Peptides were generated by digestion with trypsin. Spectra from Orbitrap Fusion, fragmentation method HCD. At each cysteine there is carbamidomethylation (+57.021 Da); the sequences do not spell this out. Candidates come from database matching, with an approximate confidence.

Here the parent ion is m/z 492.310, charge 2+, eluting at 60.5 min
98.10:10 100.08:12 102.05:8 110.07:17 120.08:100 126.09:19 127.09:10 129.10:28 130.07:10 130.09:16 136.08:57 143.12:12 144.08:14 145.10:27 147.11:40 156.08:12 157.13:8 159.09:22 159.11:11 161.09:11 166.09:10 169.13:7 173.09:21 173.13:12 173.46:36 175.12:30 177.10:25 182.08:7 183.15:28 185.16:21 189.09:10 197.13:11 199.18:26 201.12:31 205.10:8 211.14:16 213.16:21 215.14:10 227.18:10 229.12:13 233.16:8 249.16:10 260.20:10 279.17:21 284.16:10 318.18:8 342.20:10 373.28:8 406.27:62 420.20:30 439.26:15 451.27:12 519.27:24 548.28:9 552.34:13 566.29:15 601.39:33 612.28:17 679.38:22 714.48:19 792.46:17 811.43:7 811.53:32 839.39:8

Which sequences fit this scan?
ATPLLDLIK
ID confidence: 99%

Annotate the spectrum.
- y7(2+), 406.27
- y1, 147.11
- y5, 601.39
- y7, 811.53
- y1-18, 129.10
- a2, 145.10
- b2, 173.09
- y6, 714.48
- y1-17, 130.09
- internal-PLLD, 439.26
- internal-PLLDL, 552.34
- internal-LLD, 342.20
- y2, 260.20
- y3, 373.28

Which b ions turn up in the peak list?
b2.